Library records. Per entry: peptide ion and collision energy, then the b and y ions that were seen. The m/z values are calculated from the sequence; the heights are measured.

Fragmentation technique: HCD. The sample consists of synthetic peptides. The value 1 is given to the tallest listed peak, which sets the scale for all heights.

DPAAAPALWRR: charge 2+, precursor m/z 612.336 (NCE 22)
175.1190 ... 0.009 (y1+); 284.1241 ... 0.004 (b3+); 355.1612 ... 0.006 (b4+); 399.7403 ... 0.003 (y6++); 426.1983 ... 0.013 (b5+)
435.2589 ... 0.004 (y7++); 470.7774 ... 0.002 (y8++); 506.2960 ... 0.012 (y9++); 554.8223 ... 1.000 (y10++); 798.4733 ... 0.011 (y6+)
1049.5527 ... 0.006 (b10+)

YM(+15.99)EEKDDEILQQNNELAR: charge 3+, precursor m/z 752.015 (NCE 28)
175.1190 ... 0.179 (y1+); 246.1561 ... 0.193 (y2+); 311.1060 ... 0.156 (b2+); 359.2401 ... 0.167 (y3+); 422.7172 ... 0.038 (y7++)
440.1486 ... 0.060 (b3+); 464.1736 ... 0.047 (b7++); 486.7465 ... 0.033 (y8++); 488.2827 ... 0.147 (y4+); 528.6949 ... 0.197 (b8++)
543.2885 ... 0.069 (y9++); 569.1912 ... 0.088 (b4+); 585.2370 ... 0.194 (b9++); 602.3256 ... 0.291 (y5+); 641.7790 ... 0.046 (b10++)
697.2861 ... 0.058 (b5+); 705.8083 ... 0.034 (b11++); 716.3686 ... 0.731 (y6+); 812.3131 ... 0.035 (b6+); 843.4263 ... 0.042 (y14++)
844.4272 ... 1.000 (y7+); 927.3400 ... 0.080 (b7+); 972.4689 ... 0.952 (y16++); 972.4857 ... 0.952 (y8+); 1056.3827 ... 0.708 (b8+)
1085.5698 ... 0.299 (y9+); 1169.4667 ... 0.552 (b9+); 1198.6538 ... 0.035 (y10+); 1282.5508 ... 0.177 (b10+); 1410.6094 ... 0.056 (b11+)

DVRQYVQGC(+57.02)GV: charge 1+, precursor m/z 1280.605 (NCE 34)
215.1026 ... 0.034 (b2+); 335.1384 ... 0.036 (y3+); 371.2037 ... 0.193 (b3+); 392.1598 ... 0.044 (y4+); 499.2623 ... 0.062 (b4+)
520.2184 ... 0.094 (y5+); 619.2868 ... 0.059 (y6+); 662.3256 ... 0.030 (b5+); 761.3940 ... 0.049 (b6+); 782.3502 ... 0.031 (y7+)
889.4526 ... 0.055 (b7+); 946.4741 ... 0.021 (b8+); 1066.5099 ... 0.150 (y9+); 1106.5048 ... 0.026 (b9+); 1163.5262 ... 0.026 (b10+)
1165.5782 ... 1.000 (y10+)

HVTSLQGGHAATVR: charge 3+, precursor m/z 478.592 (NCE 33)
175.1190 ... 0.461 (y1+); 237.1346 ... 1.000 (b2+); 274.1874 ... 0.054 (y2+); 327.6877 ... 0.353 (y6++); 333.6821 ... 0.053 (b6++)
338.1823 ... 0.113 (b3+); 356.1985 ... 0.075 (y7++); 362.1928 ... 0.047 (b7++); 375.2350 ... 0.116 (y3+); 384.7092 ... 0.179 (y8++)
425.2143 ... 0.170 (b4+); 446.2722 ... 0.509 (y4+); 448.7385 ... 0.164 (y9++); 459.2330 ... 0.274 (b9++); 494.7516 ... 0.054 (b10++)
505.2805 ... 0.236 (y10++); 517.3093 ... 0.861 (y5+); 538.2984 ... 0.137 (b5+); 548.7965 ... 0.346 (y11++); 599.3204 ... 0.933 (y12++)
648.8546 ... 0.211 (y13++); 654.3682 ... 0.279 (y6+); 711.3896 ... 0.259 (y7+); 768.4111 ... 0.936 (y8+); 780.3999 ... 0.166 (b8+)
896.4697 ... 0.394 (y9+); 1009.5538 ... 0.090 (y10+); 1096.5858 ... 0.073 (y11+)

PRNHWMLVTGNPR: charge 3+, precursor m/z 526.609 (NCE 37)
175.1190 ... 0.141 (y1+); 253.1351 ... 0.047 (b4++); 254.1611 ... 0.050 (b2+); 272.1717 ... 0.115 (y2+); 346.1748 ... 0.745 (b5++)
368.2041 ... 0.065 (b3+); 386.2146 ... 0.038 (y3+); 411.6950 ... 0.438 (b6++); 443.2361 ... 0.217 (y4+); 444.2420 ... 0.021 (y8++)
468.2371 ... 0.151 (b7++); 505.2630 ... 1.000 (b4+); 544.2838 ... 0.681 (y5+); 643.3522 ... 0.534 (y6+); 691.3423 ... 0.109 (b5+)
756.4363 ... 0.553 (y7+); 822.3828 ... 0.130 (b6+); 887.4767 ... 0.264 (y8+); 935.4669 ... 0.056 (b7+); 1073.5560 ... 0.023 (y9+)

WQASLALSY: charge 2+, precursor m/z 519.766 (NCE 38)
182.0812 ... 0.697 (y1+); 657.3355 ... 1.000 (b6+); 724.3876 ... 0.025 (y7+); 770.4196 ... 0.025 (b7+); 857.4516 ... 0.115 (b8+)

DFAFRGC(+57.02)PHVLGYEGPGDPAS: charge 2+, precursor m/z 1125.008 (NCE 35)
177.0870 ... 0.057 (y2+); 263.1026 ... 0.211 (b2+); 274.1397 ... 1.000 (y3+); 334.1397 ... 0.163 (b3+); 389.1667 ... 0.078 (y4+)
446.1881 ... 0.018 (y5+); 543.2409 ... 0.228 (y6+); 594.2744 ... 0.170 (b10++); 600.2624 ... 0.190 (y7+); 637.3093 ... 0.132 (b5+)
650.8164 ... 0.047 (b11++); 679.3271 ... 0.103 (b12++); 694.3307 ... 0.076 (b6+); 825.3801 ... 0.020 (b14++); 854.3614 ... 0.303 (b7+)
951.4141 ... 0.029 (b8+); 1062.4739 ... 0.045 (y11+); 1088.4730 ... 0.150 (b9+)

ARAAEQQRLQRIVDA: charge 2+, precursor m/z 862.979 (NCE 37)
205.0819 ... 0.016 (y2+); 228.1455 ... 0.093 (b2+); 299.1826 ... 0.036 (b3+); 370.2197 ... 0.025 (b4+); 456.2439 ... 0.030 (b8++)
499.2623 ... 0.167 (b5+); 573.3355 ... 0.027 (y5+); 613.8518 ... 0.018 (y10++); 627.3209 ... 0.043 (b6+); 654.8658 ... 0.060 (b11++)
701.3940 ... 0.032 (y6+); 711.4078 ... 0.030 (b12++); 749.4102 ... 0.050 (y13++); 755.3795 ... 0.043 (b7+); 760.9421 ... 0.162 (b13++)
814.4781 ... 0.050 (y7+); 818.4555 ... 1.000 (b14++); 827.4608 ... 0.116 (y14++); 911.4806 ... 0.019 (b8+); 1152.6232 ... 0.023 (b10+)

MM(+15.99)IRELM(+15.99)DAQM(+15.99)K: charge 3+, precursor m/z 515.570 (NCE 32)
147.1128 ... 1.000 (y1+); 279.0832 ... 0.386 (b2+); 294.1482 ... 0.587 (y2+); 339.1591 ... 0.195 (b5++); 378.1568 ... 0.070 (y6++)
395.7011 ... 0.097 (b6++); 422.2068 ... 0.155 (y3+); 469.2188 ... 0.134 (b7++); 493.2439 ... 0.684 (y4+); 526.7323 ... 0.276 (b8++)
548.2683 ... 0.071 (b4+); 577.2706 ... 0.270 (y9++); 608.2708 ... 0.832 (y5+); 633.8127 ... 0.903 (y10++); 677.3109 ... 0.341 (b5+)
707.3304 ... 0.588 (y11++); 755.3062 ... 0.123 (y6+); 790.3950 ... 0.250 (b6+); 937.4304 ... 0.088 (b7+); 1052.4573 ... 0.095 (b8+)
1123.4945 ... 0.053 (b9+)

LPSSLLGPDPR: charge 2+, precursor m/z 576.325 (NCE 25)
175.1190 ... 0.020 (y1+); 211.1441 ... 0.086 (b2+); 272.1717 ... 1.000 (y2+); 298.1761 ... 0.042 (b3+); 385.2082 ... 0.085 (b4+)
387.1987 ... 0.007 (y3+); 484.2514 ... 0.138 (y4+); 498.2922 ... 0.232 (b5+); 519.7825 ... 0.560 (y10++); 541.2729 ... 0.558 (y5+)
611.3763 ... 0.239 (b6+); 654.3569 ... 0.341 (y6+); 668.3978 ... 0.082 (b7+); 767.4410 ... 0.074 (y7+); 854.4730 ... 0.094 (y8+)
880.4775 ... 0.682 (b9+); 941.5051 ... 0.264 (y9+); 1038.5579 ... 0.052 (y10+)

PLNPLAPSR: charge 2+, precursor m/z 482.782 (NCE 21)
175.1190 ... 0.005 (y1+); 211.1441 ... 0.386 (b2+); 272.1661 ... 0.004 (y5++); 320.6925 ... 0.060 (y6++); 325.1870 ... 0.755 (b3+)
359.2037 ... 0.098 (y3+); 377.7140 ... 0.251 (y7++); 422.2398 ... 0.023 (b4+); 430.2408 ... 0.081 (y4+); 434.2560 ... 0.019 (y8++)
535.3239 ... 0.035 (b5+); 543.3250 ... 0.045 (y5+); 606.3610 ... 0.056 (b6+); 640.3777 ... 1.000 (y6+); 754.4206 ... 0.708 (y7+)
867.5047 ... 0.080 (y8+)

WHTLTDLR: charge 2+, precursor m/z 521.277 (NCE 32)
175.1190 ... 0.065 (y1+); 288.2030 ... 1.000 (y2+); 324.1455 ... 0.623 (b2+); 403.2299 ... 0.013 (y3+); 425.1932 ... 0.064 (b3+)
428.2378 ... 0.228 (y7++); 504.2776 ... 0.079 (y4+); 538.2772 ... 0.006 (b4+); 617.3617 ... 0.152 (y5+); 639.3250 ... 0.003 (b5+)
718.4094 ... 0.716 (y6+); 754.3519 ... 0.055 (b6+); 855.4683 ... 0.057 (y7+); 867.4359 ... 0.002 (b7+)

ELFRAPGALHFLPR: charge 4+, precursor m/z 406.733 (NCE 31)
175.1190 ... 0.092 (y1+); 243.1339 ... 0.011 (b2+); 266.6657 ... 0.003 (y4++); 272.1717 ... 0.233 (y2+); 304.1801 ... 0.117 (y8+++)
335.1952 ... 0.648 (y5++); 336.5310 ... 0.106 (y9+++); 385.2558 ... 0.275 (y3+); 391.7372 ... 0.093 (y6++); 412.2438 ... 0.228 (y11+++)
427.2558 ... 0.067 (y7++); 455.7665 ... 0.386 (y8++); 461.2666 ... 0.439 (y12+++); 498.9612 ... 0.062 (y13+++); 504.2929 ... 0.403 (y9++)
532.3242 ... 1.000 (y4+); 539.8115 ... 0.031 (y10++); 546.3035 ... 0.008 (b4+); 617.3406 ... 0.008 (b5+); 669.3831 ... 0.436 (y5+)
782.4672 ... 0.064 (y6+); 853.5043 ... 0.025 (y7+); 910.5258 ... 0.073 (y8+); 955.5359 ... 0.004 (b9+); 1007.5785 ... 0.004 (y9+)

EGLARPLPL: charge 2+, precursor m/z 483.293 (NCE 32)
132.1019 ... 0.009 (y1+); 187.0713 ... 0.061 (b2+); 229.1547 ... 1.000 (y2+); 300.1554 ... 0.013 (b3+); 312.6768 ... 0.012 (b6++)
342.2387 ... 0.009 (y3+); 369.2189 ... 0.007 (b7++); 371.1925 ... 0.003 (b4+); 417.7452 ... 0.014 (b8++); 439.2915 ... 0.012 (y4+)
527.2936 ... 0.064 (b5+); 595.3926 ... 0.076 (y5+); 624.3464 ... 0.028 (b6+); 666.4297 ... 0.230 (y6+); 737.4304 ... 0.322 (b7+)
779.5138 ... 0.071 (y7+); 836.5353 ... 0.073 (y8+)